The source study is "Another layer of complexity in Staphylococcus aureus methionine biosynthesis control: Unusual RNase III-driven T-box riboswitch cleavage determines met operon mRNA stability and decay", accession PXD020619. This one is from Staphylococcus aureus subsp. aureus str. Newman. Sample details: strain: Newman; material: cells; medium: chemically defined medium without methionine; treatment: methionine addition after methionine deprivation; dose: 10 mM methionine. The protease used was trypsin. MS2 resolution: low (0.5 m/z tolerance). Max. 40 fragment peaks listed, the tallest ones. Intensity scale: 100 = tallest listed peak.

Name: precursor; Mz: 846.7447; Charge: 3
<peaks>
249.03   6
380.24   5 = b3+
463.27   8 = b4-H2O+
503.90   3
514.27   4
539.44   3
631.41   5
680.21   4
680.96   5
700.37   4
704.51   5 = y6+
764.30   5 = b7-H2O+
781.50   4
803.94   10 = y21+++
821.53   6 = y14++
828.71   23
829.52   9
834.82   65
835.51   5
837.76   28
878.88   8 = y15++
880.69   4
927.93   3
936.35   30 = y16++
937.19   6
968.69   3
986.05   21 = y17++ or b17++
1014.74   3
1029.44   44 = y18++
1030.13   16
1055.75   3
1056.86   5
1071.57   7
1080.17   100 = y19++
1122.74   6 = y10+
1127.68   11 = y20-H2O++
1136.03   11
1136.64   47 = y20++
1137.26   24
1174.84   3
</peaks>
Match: EHLTSVDDIENYDSTDK[Label:13C(6)15N(2)]QLATK[Label:13C(6)15N(2)]
Assignment confidence: near certain, 99%
Modified residues: a heavy SILAC label on K17 and a heavy SILAC label on K22
Error: +0.7 ppm
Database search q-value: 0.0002
Protein match: Pyruvate ferredoxin oxidoreductase, beta subunit (porB, A0A0H3KCH0)
Neutral mass: 2537.212 Da